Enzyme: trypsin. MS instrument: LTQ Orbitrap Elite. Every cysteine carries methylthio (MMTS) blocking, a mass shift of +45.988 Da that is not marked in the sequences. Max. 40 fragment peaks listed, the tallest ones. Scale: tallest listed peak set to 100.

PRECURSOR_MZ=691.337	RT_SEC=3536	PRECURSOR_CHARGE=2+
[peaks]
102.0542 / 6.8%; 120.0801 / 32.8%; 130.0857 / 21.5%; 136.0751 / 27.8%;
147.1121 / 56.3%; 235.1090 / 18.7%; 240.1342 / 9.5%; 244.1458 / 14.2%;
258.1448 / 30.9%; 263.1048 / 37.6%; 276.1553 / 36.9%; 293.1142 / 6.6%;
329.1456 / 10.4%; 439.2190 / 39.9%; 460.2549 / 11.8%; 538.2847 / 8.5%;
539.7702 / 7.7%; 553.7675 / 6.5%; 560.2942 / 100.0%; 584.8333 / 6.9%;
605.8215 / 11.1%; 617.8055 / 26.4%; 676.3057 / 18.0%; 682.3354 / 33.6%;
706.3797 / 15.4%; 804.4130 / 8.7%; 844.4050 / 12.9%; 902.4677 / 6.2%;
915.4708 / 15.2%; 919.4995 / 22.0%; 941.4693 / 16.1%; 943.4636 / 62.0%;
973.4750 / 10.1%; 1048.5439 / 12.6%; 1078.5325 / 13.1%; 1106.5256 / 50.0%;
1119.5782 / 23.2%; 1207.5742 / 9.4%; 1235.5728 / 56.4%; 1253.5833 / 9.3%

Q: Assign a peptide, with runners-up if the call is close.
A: FDAEGRPAVYEK
Assignment confidence: 0.90
Runners-up: none close

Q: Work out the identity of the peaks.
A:
* 102.0542 = imm(E)
* 120.0801 = imm(F)
* 130.0857 = y1-NH3
* 136.0751 = imm(Y)
* 147.1121 = y1
* 235.1090 = a2
* 258.1448 = y2-H2O
* 263.1048 = b2
* 276.1553 = y2
* 293.1142 = int(YE)
* 439.2190 = y3
* 460.2549 = y8^2+
* 538.2847 = y4
* 553.7675 = b10^2+
* 560.2942 = y10^2+
* 617.8055 = y11^2+
* 676.3057 = b6
* 682.3354 = p-H2O^2+
* 706.3797 = y6
* 844.4050 = b8
* 902.4677 = y8-NH3
* 915.4708 = a9
* 919.4995 = y8
* 943.4636 = b9
* 1048.5439 = y9
* 1078.5325 = a10
* 1106.5256 = b10
* 1119.5782 = y10
* 1207.5742 = a11
* 1235.5728 = b11

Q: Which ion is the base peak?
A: Ion y10^2+ is the peak at m/z 560.2942: the last 10 residues (AEGRPAVYEK), charge 2+.